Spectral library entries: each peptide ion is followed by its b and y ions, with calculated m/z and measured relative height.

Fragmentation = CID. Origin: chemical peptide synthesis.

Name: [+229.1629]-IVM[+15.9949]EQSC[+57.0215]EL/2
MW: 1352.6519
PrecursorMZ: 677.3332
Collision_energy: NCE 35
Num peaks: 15
261.14 11 y2
343.25 13 b1
421.18 20 y3
442.32 38 b2
508.21 36 y4
589.36 30 b3
636.27 18 y5
718.40 18 b4
765.31 13 y6
846.46 100 b5
912.34 23 y7
933.49 75 b6
1011.41 10 y8
1093.52 56 b7
1222.56 8 b8

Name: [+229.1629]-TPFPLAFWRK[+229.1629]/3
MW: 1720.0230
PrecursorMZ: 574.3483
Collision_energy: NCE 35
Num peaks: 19
188.64 2 y1 2+
331.22 32 b1
359.73 3 y3 2+
376.28 20 y1
433.27 2 y4 2+
468.78 3 y5 2+
525.33 1 y6 2+
532.38 2 y2
647.39 4 y8 2+
673.38 12 b9 2+
695.91 100 y9 2+
718.46 2 y3
785.48 8 b5
856.51 12 b6
865.52 3 y4
936.56 2 y5
1003.58 7 b7
1146.70 4 y7
1189.66 1 b8

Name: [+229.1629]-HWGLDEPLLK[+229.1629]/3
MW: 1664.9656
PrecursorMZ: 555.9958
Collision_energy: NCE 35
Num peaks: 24
301.73 3 y3 2+
305.67 3 b3 2+
350.25 58 y4 2+
362.21 3 b4 2+
367.23 7 b1
376.28 51 y1
414.77 4 y5 2+
419.72 42 b5 2+
472.29 4 y6 2+
484.25 100 b6 2+
489.36 53 y2
528.83 22 y7 2+
532.77 49 b7 2+
589.31 72 b8 2+
602.44 12 y3
610.33 6 b3
645.86 42 b9 2+
650.38 20 y9 2+
699.50 43 y4
723.41 7 b4
828.54 6 y5
838.44 8 b5
943.57 1 y6
967.48 30 b6

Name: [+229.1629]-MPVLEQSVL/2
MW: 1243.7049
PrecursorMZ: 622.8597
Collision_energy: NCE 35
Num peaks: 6
361.21 4 b1
557.33 100 b3
670.42 8 b4
799.46 4 b5
884.51 4 y8
1014.55 4 b7

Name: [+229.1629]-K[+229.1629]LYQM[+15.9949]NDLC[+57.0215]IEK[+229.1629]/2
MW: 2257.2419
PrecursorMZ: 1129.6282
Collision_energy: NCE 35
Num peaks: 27
376.28 18 y1
505.32 17 y2
587.43 30 b1
618.40 9 y3
684.37 2 b7 2+
700.51 15 b2
778.43 13 y4
820.93 2 b9 2+
836.42 2 y11 2+
863.58 14 b3
877.47 3 b10 2+
891.52 100 y5
941.99 8 b11 2+
991.63 20 b4
1006.54 8 y6
1120.59 26 y7
1138.67 2 b5
1252.71 5 b6
1267.62 7 y8
1367.74 60 b7
1395.68 7 y9
1480.82 13 b8
1558.74 13 y10
1640.85 5 b9
1671.83 18 y11
1753.94 14 b10
1882.98 24 b11

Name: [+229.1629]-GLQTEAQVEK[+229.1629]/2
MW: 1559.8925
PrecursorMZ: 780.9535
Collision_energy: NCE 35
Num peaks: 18
287.19 16 b1
376.28 64 y1
400.28 28 b2
505.32 50 y2
528.33 44 b3
604.39 38 y3
629.38 21 b4
732.45 30 y4
758.42 100 b5
803.48 73 y5
829.46 32 b6
932.53 33 y6
957.52 52 b7
1033.57 50 y7
1056.59 45 b8
1161.63 28 y8
1185.63 59 b9
1274.72 9 y9

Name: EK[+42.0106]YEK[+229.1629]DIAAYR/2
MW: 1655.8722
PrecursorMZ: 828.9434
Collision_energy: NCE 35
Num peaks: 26
300.16 3 b2
338.18 3 y2
409.22 4 y3
463.22 7 b3
475.26 2 b5 2+
480.26 7 y4
533.32 29 y7 2+
589.32 4 b7 2+
592.26 2 b4
593.34 100 y5
597.84 6 y8 2+
624.84 4 b8 2+
660.36 2 b9 2+
679.37 21 y9 2+
708.37 11 y6
741.89 12 b10 2+
764.42 69 y10 2+
949.52 7 b5
1064.55 76 b6
1065.63 56 y7
1177.63 6 b7
1194.67 4 y8
1248.67 7 b8
1319.70 9 b9
1357.73 7 y9
1482.77 24 b10

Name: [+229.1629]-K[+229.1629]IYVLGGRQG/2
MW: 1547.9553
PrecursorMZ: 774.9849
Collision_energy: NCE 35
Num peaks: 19
343.70 1 y7 2+
360.20 1 y3
417.22 3 y4
474.24 14 y5
481.77 21 y9 2+
538.37 25 b5 2+
566.88 14 b6 2+
587.33 71 y6
595.39 14 b7 2+
673.44 100 b8 2+
686.39 17 y7
700.51 23 b2
737.47 72 b9 2+
849.46 30 y8
863.58 25 b3
962.64 75 b4
1075.73 24 b5
1132.75 9 b6
1189.77 8 b7